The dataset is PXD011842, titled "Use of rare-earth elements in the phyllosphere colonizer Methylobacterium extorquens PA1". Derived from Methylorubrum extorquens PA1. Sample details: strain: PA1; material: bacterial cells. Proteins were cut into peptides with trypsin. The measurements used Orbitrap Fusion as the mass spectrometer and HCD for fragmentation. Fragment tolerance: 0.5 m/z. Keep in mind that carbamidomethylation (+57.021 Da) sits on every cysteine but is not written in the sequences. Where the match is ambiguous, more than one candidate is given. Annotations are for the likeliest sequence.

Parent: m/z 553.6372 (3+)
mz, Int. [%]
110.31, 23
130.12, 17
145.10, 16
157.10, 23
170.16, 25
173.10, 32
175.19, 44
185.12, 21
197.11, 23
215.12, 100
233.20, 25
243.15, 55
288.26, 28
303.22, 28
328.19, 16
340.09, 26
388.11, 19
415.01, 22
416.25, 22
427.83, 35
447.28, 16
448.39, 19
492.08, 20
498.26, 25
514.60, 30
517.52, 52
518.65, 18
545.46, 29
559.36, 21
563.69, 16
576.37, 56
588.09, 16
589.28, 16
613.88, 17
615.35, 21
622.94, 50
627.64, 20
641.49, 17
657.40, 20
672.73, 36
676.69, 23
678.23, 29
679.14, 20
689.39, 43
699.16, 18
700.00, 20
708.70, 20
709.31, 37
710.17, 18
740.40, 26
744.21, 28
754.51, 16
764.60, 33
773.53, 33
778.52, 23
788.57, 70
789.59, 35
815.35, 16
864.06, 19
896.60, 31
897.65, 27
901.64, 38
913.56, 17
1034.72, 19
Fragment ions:
* 175.19 = y1 +R
* 303.22 = y2 +K
* 576.37 = y5 +SGE
* 689.39 = y6 +I
* 788.57 = y7 +V
* 901.64 = y8 +L
* 709.31 = y13++
* 773.53 = y14++ +E
* 243.15 = b2 +IE
* 657.40 = b6
* 740.40 = b7-H2O
* 215.12 = a2
* 328.19 = a3
* 559.36 = y10++ or y5-NH3
* 789.59 = y7 isotope
Rank 1: IELADDTLVISGEKR 0.99
Calculated monoisotopic mass: 1657.8887 Da | Mass error: +0.7 ppm | Explained intensity: 35% | Bonds covered: 9 of 14 | Observed mass: 1657.890 Da